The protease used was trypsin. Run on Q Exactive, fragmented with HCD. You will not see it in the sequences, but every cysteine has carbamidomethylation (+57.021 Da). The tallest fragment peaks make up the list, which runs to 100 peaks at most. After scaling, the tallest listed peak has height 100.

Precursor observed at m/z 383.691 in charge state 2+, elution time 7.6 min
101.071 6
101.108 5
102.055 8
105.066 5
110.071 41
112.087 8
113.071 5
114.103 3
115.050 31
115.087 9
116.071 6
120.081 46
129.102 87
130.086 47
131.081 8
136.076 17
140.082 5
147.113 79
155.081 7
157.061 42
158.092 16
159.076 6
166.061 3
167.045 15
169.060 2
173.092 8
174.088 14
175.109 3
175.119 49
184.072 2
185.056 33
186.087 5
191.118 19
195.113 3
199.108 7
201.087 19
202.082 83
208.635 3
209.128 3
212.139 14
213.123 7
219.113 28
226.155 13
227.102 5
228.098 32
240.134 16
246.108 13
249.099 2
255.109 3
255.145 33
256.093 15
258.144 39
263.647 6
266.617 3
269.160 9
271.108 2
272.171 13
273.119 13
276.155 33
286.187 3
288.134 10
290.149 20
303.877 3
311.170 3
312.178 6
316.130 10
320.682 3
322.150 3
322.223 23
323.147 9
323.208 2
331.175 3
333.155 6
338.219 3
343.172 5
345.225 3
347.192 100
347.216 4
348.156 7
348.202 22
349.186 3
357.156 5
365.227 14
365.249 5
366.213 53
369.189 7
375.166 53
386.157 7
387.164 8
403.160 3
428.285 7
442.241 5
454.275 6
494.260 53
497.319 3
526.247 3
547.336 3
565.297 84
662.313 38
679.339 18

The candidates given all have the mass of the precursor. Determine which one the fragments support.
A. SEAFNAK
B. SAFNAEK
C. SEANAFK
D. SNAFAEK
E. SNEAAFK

D
Per candidate, the matched b and y ions number 3 for A, 5 for B, 3 for C, 8 for D and 4 for E.

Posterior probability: 99%
Marked peaks: 101.108 immonium K; 102.055 immonium E; 120.081 immonium F; 129.102 y1-18; 130.086 y1-17; 147.113 y1; 158.092 int. NA-28; 173.092 int. AE-28; 174.088 a2; 184.072 b2-18; 185.056 b2-17; 186.087 int. NA; 191.118 int. AF-28; 201.087 int. AE; 202.082 b2; 219.113 int. AF; 255.109 b3-18; 256.093 b3-17; 258.144 y2-18; 273.119 b3; 276.155 y2; 290.149 int. AFA; 333.155 int. NAF; 347.192 y3; 348.156 int. FAE; 403.160 b4-17; 494.260 y4; 565.297 y5; 662.313 y6-17; 679.339 y6